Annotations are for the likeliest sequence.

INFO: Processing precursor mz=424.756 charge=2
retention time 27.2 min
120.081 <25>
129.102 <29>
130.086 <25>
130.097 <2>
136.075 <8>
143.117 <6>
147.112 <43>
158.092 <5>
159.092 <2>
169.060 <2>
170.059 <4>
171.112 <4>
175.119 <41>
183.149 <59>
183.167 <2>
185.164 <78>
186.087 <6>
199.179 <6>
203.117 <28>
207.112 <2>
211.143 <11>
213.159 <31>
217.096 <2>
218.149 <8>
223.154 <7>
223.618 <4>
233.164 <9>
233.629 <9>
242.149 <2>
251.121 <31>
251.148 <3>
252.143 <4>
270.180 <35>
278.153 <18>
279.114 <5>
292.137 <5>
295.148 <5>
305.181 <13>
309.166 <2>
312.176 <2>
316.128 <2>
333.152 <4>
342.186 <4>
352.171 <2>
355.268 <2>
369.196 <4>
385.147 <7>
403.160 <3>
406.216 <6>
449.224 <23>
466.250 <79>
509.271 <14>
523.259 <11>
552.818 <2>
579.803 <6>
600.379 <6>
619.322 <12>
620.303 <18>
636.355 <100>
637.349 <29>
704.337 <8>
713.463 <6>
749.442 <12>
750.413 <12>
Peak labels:
636.355,y6
466.250,y4
185.164,a2
183.149,int(LP-CO)
175.119,y1
270.180,b3
213.159,b2
449.224,y4-NH3
749.442,y7
619.322,y6-NH3
211.143,int(LP)
233.629,y4²⁺
143.117,int(IG-CO)
292.137,int(PGH)
158.092,y1-NH3
295.148,y2-NH3
171.112,int(IG)
369.196,y3
312.176,y2
352.171,y3-NH3
Top candidate: VIGLPGHR
Confidence: 99%
Modified residues: none; Molecular formula: C38H65N13O9; Intensity explained: 55%; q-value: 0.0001; Species: Mus musculus; Neutral mass: 847.497 Da

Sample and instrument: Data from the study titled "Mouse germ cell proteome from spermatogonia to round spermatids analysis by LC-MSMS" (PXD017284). Sampled organism(s): Mus musculus. The sample: material: male germ cells; fraction: fraction 5. The peptides come from proteins digested with trypsin. Fragmentation by HCD; spectra measured on Q Exactive HF.